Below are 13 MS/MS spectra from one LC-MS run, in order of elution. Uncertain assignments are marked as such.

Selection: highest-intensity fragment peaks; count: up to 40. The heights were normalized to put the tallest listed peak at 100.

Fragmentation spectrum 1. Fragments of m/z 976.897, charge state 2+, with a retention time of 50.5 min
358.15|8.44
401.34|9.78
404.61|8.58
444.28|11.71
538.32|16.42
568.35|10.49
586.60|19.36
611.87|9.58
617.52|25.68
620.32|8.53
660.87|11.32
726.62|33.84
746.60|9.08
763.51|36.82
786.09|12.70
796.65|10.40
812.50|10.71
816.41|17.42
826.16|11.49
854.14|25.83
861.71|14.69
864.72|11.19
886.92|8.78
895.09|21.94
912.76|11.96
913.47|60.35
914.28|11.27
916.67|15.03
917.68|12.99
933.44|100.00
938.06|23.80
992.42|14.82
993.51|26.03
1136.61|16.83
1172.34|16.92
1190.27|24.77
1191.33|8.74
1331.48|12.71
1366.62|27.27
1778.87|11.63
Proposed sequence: RQEAYDEEDDDEGGAPR via the M+1 peak (unlikely)
Neutral mass: 1951.779 Da (M+1 peak)
What each peak is: [(568.35, "y6-H2O+"), (586.60, "y11-H2O++ or y6+"), (763.51, "b6+"), (816.41, "y8+"), (913.47, "y9-H2O+"), (914.28, "y9-H2O+ iso1"), (1136.61, "b9+"), (1366.62, "b11+"), (1778.87, "y16-NH3+")]

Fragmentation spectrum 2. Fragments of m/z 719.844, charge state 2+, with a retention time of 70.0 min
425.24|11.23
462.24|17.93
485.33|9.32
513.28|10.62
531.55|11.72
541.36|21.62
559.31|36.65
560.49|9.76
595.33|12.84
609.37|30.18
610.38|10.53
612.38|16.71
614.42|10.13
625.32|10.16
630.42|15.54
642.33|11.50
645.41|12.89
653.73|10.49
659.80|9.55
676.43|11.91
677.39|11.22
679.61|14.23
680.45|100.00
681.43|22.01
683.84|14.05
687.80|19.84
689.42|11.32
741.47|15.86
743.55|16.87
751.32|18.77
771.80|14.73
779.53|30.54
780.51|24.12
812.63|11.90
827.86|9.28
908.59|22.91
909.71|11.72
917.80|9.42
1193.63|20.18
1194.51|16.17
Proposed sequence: MLGNNEVAFESAR via the M+1 peak (confident)
Calculated monoisotopic mass: 1436.6718 Da
Neutral mass: 1437.673 Da (M+1 peak)
What each peak is: [(462.24, "y4+"), (513.28, "b5-NH3+"), (609.37, "y5+"), (610.38, "y5+ iso1"), (642.33, "b6-NH3+"), (680.45, "y6+"), (681.43, "y6+ iso1"), (741.47, "b7-NH3+"), (779.53, "y7+"), (908.59, "y8+"), (909.71, "y8+ iso1"), (1193.63, "y11+"), (1194.51, "y11+ iso1")]

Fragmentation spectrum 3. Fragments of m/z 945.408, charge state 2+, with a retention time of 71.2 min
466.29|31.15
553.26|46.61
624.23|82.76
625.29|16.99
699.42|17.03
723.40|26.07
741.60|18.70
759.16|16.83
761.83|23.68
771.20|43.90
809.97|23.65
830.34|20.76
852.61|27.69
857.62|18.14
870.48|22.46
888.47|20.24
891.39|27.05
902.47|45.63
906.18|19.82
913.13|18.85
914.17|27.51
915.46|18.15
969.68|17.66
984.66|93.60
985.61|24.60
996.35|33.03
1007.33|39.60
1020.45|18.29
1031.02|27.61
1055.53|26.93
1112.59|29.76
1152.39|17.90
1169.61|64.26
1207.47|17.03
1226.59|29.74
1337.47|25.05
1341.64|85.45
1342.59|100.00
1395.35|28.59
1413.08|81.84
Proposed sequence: DAYQAN(deam)GGGANM(ox)VASGFSR (confident)
Calculated monoisotopic mass: 1888.8010 Da
Neutral mass: 1888.801 Da
What each peak is: [(466.29, "y4+"), (553.26, "y5+"), (624.23, "y6+"), (625.29, "y6+ iso1"), (723.40, "y7+"), (771.20, "y16++"), (852.61, "y17++"), (870.48, "y8+"), (984.66, "y9+"), (985.61, "y9+ iso1"), (1020.45, "b11+"), (1055.53, "y10+"), (1112.59, "y11+"), (1169.61, "y12+"), (1226.59, "y13+"), (1337.47, "b14+"), (1341.64, "y14+")]

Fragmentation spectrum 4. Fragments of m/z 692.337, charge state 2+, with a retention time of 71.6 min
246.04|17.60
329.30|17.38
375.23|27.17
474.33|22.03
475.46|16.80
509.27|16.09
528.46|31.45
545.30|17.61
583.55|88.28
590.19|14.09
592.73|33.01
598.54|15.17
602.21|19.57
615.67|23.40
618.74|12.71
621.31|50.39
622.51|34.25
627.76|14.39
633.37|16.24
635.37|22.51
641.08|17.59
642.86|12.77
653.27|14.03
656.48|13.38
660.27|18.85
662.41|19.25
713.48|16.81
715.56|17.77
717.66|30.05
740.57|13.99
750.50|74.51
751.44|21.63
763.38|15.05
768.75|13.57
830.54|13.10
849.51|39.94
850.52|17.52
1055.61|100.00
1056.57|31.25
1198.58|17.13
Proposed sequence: LADSM(ox)VEFVEAR via the M+1 peak (confident)
Calculated monoisotopic mass: 1381.6548 Da
Neutral mass: 1382.659 Da (M+1 peak)
What each peak is: [(246.04, "y2+"), (375.23, "y3+"), (474.33, "y4+"), (621.31, "y5+"), (633.37, "b6+"), (635.37, "y11++"), (750.50, "y6+"), (751.44, "y6+ iso1"), (849.51, "y7+"), (850.52, "y7+ iso1"), (1198.58, "y10+")]

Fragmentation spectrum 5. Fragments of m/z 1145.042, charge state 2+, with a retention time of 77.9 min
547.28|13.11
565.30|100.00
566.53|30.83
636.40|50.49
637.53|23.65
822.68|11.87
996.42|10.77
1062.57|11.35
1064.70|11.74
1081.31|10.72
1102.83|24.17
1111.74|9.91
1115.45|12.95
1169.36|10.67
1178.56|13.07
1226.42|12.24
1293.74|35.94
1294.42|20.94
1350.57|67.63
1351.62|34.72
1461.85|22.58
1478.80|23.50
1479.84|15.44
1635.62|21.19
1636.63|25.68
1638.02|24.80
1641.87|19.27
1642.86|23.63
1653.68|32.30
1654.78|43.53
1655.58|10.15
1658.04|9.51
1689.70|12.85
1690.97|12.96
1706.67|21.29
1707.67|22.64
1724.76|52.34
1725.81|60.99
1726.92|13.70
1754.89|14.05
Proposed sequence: GFQTTLYQGN(deam)GGGANSVAPGYTK (probable)
Calculated monoisotopic mass: 2288.0709 Da
Neutral mass: 2288.069 Da
What each peak is: [(547.28, "y5-H2O+"), (565.30, "y5+"), (636.40, "y6+"), (637.53, "y6+ iso1"), (822.68, "y8+"), (996.42, "b9+"), (1064.70, "y11+"), (1111.74, "b10+"), (1178.56, "y13+"), (1293.74, "y14+"), (1350.57, "y15+"), (1351.62, "y15+ iso1"), (1461.85, "y16-NH3+"), (1478.80, "y16+"), (1479.84, "y16+ iso1"), (1636.63, "b17-NH3+"), (1641.87, "y17+"), (1642.86, "y17+ iso1"), (1653.68, "b17+"), (1724.76, "b18+"), (1725.81, "b18+ iso1"), (1754.89, "y18+")]

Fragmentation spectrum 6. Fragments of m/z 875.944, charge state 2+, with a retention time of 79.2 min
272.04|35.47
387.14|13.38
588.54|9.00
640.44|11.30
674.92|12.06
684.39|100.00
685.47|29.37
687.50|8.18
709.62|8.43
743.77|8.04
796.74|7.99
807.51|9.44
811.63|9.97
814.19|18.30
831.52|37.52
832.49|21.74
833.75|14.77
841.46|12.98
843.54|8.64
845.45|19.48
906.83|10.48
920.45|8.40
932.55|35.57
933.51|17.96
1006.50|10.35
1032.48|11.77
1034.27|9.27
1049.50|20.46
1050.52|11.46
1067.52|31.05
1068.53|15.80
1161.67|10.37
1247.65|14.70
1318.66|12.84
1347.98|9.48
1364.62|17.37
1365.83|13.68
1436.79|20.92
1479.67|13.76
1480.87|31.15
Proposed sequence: FVDAASGK(carb)TFPTVDPR (possible)
Neutral mass: 1749.873 Da
What each peak is: [(272.04, "y2+"), (387.14, "y3+"), (684.39, "y6+"), (685.47, "y6+ iso1"), (831.52, "y7+"), (832.49, "y7+ iso1"), (920.45, "b9+"), (932.55, "y8+"), (933.51, "y8+ iso1"), (1049.50, "b10-H2O+"), (1067.52, "b10+"), (1068.53, "b10+ iso1"), (1247.65, "y11+"), (1318.66, "y12+"), (1364.62, "b13+"), (1479.67, "b14+")]

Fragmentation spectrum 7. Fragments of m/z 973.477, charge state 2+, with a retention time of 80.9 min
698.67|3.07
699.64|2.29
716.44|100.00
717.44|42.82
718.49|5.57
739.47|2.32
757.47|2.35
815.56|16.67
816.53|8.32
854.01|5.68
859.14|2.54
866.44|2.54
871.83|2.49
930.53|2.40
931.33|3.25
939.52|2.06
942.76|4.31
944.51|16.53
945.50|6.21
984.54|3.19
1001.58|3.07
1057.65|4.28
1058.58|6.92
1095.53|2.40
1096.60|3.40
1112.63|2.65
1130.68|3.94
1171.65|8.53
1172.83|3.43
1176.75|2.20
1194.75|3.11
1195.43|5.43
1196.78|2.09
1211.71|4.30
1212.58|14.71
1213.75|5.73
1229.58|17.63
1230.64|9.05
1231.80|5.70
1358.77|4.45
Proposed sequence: LNSGDTWNLEVPGGTSAAR via the M+1 peak (probable)
Calculated monoisotopic mass: 1943.9337 Da
Source protein: Thaumatin-like protein (LOC123106358, A0A3B6KBI3)
Neutral mass: 1944.939 Da (M+1 peak)
What each peak is: [(716.44, "y8+"), (717.44, "y8+ iso1"), (757.47, "b7-NH3+"), (815.56, "y9+"), (816.53, "y9+ iso1"), (944.51, "y10+"), (945.50, "y10+ iso1"), (984.54, "b9-NH3+"), (1001.58, "b9+"), (1057.65, "y11+"), (1112.63, "b10-H2O+"), (1130.68, "b10+"), (1171.65, "y12+"), (1172.83, "y12+ iso1"), (1211.71, "b11-H2O+"), (1212.58, "b11-NH3+"), (1213.75, "b11-NH3+ iso1"), (1229.58, "b11+"), (1230.64, "b11+ iso1")]

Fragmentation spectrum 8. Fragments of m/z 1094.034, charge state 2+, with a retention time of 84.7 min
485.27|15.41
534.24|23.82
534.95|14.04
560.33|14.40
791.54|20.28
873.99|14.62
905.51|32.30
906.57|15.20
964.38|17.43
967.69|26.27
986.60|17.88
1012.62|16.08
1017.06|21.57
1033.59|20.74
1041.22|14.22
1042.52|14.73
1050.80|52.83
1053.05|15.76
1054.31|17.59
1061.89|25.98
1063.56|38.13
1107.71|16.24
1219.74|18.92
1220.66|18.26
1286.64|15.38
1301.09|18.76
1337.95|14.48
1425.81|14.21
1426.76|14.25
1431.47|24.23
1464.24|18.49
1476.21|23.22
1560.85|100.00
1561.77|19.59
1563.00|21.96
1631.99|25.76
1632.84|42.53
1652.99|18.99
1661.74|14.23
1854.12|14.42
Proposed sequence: LIGGDVAPEDWQGGEGAPVYR via the M+1 peak (probable)
Calculated monoisotopic mass: 2185.0440 Da
Neutral mass: 2186.053 Da (M+1 peak)
What each peak is: [(534.24, "y4+"), (791.54, "y7+"), (905.51, "y9+"), (906.57, "y9+ iso1"), (967.69, "b10+"), (1033.59, "y10+"), (1219.74, "y11+"), (1220.66, "y11+ iso1"), (1560.85, "y14+"), (1561.77, "y14+ iso1"), (1631.99, "y15+"), (1652.99, "b17+")]

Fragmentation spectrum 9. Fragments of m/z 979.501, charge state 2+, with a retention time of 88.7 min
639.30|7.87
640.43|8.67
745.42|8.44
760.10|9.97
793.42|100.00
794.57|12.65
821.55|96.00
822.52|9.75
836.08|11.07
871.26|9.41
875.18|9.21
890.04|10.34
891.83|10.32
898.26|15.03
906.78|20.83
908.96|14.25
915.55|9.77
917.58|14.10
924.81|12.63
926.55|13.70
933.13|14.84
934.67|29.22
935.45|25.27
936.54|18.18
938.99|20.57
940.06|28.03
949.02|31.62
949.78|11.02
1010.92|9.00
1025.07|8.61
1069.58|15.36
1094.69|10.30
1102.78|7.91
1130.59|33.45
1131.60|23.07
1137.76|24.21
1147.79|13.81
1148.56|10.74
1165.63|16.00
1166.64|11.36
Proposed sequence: VVVTFDGK(carb)YLPYTEQR (possible)
Neutral mass: 1956.987 Da
What each peak is: [(793.42, "y6+"), (794.57, "y6+ iso1"), (1069.58, "y8+"), (1165.63, "b10+"), (1166.64, "b10+ iso1")]

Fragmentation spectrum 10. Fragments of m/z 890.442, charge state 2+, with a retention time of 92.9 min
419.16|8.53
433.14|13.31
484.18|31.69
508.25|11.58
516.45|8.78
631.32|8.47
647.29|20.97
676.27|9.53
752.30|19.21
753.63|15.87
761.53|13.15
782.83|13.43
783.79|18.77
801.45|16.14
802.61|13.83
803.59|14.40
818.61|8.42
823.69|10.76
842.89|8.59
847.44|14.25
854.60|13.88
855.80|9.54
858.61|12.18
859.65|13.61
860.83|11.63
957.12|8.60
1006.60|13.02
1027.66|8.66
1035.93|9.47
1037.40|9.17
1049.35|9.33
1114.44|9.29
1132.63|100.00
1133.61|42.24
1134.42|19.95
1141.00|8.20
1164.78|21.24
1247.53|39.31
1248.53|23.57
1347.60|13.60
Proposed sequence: ITFAVDPGLLEDGM(ox)ER via the M+1 peak (probable)
Calculated monoisotopic mass: 1777.8557 Da
Neutral mass: 1778.869 Da (M+1 peak)
What each peak is: [(433.14, "b4+ or y3-H2O+"), (508.25, "y4+"), (647.29, "b6+"), (752.30, "y6+"), (782.83, "y14++"), (801.45, "b8+"), (847.44, "y7-H2O+"), (1027.66, "b10+"), (1132.63, "y10+"), (1133.61, "y10+ iso1"), (1247.53, "y11+"), (1248.53, "y11+ iso1")]

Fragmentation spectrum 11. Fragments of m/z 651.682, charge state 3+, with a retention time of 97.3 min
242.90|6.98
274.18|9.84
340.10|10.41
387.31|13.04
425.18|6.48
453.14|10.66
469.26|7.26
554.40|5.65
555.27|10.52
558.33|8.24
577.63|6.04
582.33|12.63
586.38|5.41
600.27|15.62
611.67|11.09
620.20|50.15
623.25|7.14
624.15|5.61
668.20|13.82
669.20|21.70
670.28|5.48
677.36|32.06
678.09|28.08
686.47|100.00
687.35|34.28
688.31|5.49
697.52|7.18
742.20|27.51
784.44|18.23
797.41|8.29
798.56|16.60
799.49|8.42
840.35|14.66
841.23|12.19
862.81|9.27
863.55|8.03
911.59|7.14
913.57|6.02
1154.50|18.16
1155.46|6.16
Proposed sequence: EVELEDPVENIGAK(carb)LVR (probable)
Calculated monoisotopic mass: 1952.0215 Da
Neutral mass: 1952.024 Da
What each peak is: [(274.18, "y2+"), (340.10, "b3-H2O+"), (387.31, "y3+"), (453.14, "b4-H2O+"), (558.33, "y4+"), (577.63, "b10++"), (582.33, "b5-H2O+"), (600.27, "b5+"), (620.20, "y11++"), (677.36, "y12++"), (686.47, "y6+"), (687.35, "y6+ iso1"), (742.20, "y13++"), (798.56, "y14++"), (799.49, "y7+"), (840.35, "b15++"), (862.81, "y15++"), (911.59, "b8+"), (913.57, "y8+"), (1154.50, "b10+"), (1155.46, "b10+ iso1")]

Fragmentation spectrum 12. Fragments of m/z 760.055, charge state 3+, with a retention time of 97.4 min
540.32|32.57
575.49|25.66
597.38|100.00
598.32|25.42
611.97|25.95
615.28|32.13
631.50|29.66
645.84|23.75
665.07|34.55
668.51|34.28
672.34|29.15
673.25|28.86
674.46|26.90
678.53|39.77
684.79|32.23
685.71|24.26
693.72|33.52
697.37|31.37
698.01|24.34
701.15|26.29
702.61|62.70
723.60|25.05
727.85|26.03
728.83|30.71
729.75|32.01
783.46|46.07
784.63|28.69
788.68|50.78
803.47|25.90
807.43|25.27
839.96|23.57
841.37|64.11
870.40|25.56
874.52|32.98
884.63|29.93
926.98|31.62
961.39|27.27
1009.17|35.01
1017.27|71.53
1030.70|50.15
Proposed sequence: LLYQLATAGVFDTTDAGTTYR via the M+1 peak (confident)
Calculated monoisotopic mass: 2276.1325 Da
Neutral mass: 2277.143 Da (M+1 peak)
What each peak is: [(540.32, "y4+"), (597.38, "y5+"), (598.32, "y5+ iso1"), (631.50, "b5+"), (668.51, "y6+"), (697.37, "b13++"), (702.61, "y13++ or b6+"), (783.46, "y7+"), (784.63, "y7+ iso1"), (788.68, "y15++"), (803.47, "b7+"), (841.37, "b16++"), (874.52, "b8+"), (884.63, "y8+"), (1030.70, "b10+")]

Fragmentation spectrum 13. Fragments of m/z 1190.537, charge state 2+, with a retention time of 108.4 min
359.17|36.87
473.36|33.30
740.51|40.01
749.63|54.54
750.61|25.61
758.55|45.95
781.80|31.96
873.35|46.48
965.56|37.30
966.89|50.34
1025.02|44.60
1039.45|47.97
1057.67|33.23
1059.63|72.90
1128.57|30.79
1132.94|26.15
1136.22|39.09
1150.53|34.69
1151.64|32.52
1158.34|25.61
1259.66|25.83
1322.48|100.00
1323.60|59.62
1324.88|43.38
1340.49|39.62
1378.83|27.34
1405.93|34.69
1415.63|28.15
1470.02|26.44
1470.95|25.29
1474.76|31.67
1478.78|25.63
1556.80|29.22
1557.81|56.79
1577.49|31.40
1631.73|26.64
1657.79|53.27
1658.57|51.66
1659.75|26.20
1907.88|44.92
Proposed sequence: ESDWGFTSFM(ox)PLSELYNPSR via the M+1 peak (probable)
Calculated monoisotopic mass: 2378.0525 Da
Neutral mass: 2379.059 Da (M+1 peak)
What each peak is: [(359.17, "y3+"), (473.36, "y4+"), (749.63, "y6+"), (750.61, "y6+ iso1"), (965.56, "y8+"), (1039.45, "b9-H2O+"), (1057.67, "b9+"), (1322.48, "y11+"), (1323.60, "y11+ iso1"), (1470.02, "y12+"), (1470.95, "y12+ iso1"), (1556.80, "y13+"), (1657.79, "y14+")]

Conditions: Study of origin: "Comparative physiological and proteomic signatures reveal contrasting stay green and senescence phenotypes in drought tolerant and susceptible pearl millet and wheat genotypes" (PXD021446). The study's record names Triticum aestivum and [Pennisetum] glaucum subsp. monodii. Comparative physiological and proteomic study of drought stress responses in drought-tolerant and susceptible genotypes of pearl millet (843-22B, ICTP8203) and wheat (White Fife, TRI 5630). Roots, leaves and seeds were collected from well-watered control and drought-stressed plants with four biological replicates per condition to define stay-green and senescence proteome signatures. SDS/phenol protein extraction, SDS-PAGE pre-fractionation, in-gel trypsin digestion; 1 µg peptides on EASY-Spray C18 50 cm column, 90 min gradient, nESI-MS/MS on LTQ Orbitrap Elite, top-20 CID data-dependent acquisition; NSAF label-free quantification. Conditions of this sample: extract: total protein, SDS-PAGE pre-fractionated, in-gel tryptic digest. Proteins were cut into peptides with trypsin. These are CID spectra acquired on LTQ Orbitrap Elite. Fragment masses are of low resolution, good to about 0.5 m/z.